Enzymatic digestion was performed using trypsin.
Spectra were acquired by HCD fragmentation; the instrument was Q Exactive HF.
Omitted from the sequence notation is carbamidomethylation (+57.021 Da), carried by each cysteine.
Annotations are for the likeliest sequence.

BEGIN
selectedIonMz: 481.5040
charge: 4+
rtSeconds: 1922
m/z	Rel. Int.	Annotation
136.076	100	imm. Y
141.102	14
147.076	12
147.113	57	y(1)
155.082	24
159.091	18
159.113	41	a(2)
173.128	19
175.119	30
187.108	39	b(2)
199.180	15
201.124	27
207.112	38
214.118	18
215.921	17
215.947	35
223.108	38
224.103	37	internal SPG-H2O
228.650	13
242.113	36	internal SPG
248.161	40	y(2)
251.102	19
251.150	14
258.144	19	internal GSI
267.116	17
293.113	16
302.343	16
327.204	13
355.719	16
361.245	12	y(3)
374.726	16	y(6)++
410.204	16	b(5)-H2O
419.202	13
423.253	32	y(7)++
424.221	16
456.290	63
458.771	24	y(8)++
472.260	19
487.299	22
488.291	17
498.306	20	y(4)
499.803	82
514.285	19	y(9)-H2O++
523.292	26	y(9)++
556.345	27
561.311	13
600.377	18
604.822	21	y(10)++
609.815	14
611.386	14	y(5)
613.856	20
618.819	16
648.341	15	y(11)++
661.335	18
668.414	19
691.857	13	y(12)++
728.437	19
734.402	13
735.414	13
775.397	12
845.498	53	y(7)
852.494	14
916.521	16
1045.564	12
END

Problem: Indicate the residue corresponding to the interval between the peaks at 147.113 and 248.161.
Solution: The gap equals 101.048 and corresponds to threonine (T), which has a residue mass of 101.048.

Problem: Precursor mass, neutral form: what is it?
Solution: It is 1921.987 Da, since (m/z − 1.00728) × 4 gives that value.

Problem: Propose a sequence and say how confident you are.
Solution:
  VSPGSISSYEAPHIHITK (confidence 99%)

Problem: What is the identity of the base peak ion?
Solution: The signal at m/z 136.076 is annotated imm. Y: the immonium ion of tyrosine.

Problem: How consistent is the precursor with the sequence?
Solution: The deviation from the calculated m/z of 481.5047 is -1.5 ppm.

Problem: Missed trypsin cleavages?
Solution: It has none.